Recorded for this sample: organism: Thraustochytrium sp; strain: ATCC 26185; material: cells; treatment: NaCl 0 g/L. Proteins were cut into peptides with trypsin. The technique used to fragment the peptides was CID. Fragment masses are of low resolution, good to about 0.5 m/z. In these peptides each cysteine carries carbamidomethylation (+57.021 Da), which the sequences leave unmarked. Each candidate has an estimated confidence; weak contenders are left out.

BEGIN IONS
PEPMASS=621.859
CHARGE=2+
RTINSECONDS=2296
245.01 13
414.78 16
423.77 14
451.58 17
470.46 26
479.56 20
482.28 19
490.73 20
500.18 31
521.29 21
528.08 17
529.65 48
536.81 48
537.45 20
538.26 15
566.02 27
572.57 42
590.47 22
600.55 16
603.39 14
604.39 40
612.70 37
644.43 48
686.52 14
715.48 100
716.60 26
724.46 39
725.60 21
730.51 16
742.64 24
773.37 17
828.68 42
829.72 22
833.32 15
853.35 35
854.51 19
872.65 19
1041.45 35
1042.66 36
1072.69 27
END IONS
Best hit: VADELADILKR (confidence 99%)
PTMs: none; Molecular formula: C54H95N15O18; Bond coverage: 7 of 10; Order not shown by the fragments: I8-R11
Assigned peaks: y7++ = 414.78 | y8++ = 479.56 | y9-H2O++ or b5 = 528.08 | y4 = 529.65 | y9++ = 536.81 | y10++ = 572.57 | p-H2O++ = 612.70 | y5 = 644.43 | y6 = 715.48 | y6 isotope = 716.60 | y7 = 828.68 | y7 isotope = 829.72 | y9 = 1072.69